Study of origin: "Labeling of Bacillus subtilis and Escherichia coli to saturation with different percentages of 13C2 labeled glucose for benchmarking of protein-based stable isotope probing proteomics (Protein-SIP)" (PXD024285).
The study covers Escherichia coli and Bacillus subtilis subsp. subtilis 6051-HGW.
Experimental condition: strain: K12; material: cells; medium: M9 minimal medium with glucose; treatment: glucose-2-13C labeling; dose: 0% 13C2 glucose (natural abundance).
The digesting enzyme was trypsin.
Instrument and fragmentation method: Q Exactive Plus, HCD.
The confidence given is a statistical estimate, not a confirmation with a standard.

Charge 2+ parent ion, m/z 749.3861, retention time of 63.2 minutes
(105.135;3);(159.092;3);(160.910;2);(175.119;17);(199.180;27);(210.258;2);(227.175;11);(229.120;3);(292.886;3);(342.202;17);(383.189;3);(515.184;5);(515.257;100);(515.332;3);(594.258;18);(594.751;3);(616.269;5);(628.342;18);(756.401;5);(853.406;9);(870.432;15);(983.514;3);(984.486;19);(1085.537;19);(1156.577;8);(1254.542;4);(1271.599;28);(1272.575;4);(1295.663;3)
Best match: ILDATNNQLPQDR
Posterior probability: 99%
Calculated monoisotopic mass: 1496.7583 Da
Mass error: -0.4 ppm
Intensity explained: 78%
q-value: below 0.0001
Source protein: Chaperone protein FimC (fimC, P31697)
Location: 103-115
Stretches of unproven order: P10-D12
Ion assignments: 175.119 = y1, 515.257 = y4, 756.401 = y6, 984.486 = y8, 1085.537 = y9, 1156.577 = y10, 1271.599 = y11, 227.175 = b2, 342.202 = b3, 870.432 = b8, 983.514 = b9, 853.406 = b8-NH3, 199.180 = a2, 229.120 = internal-LD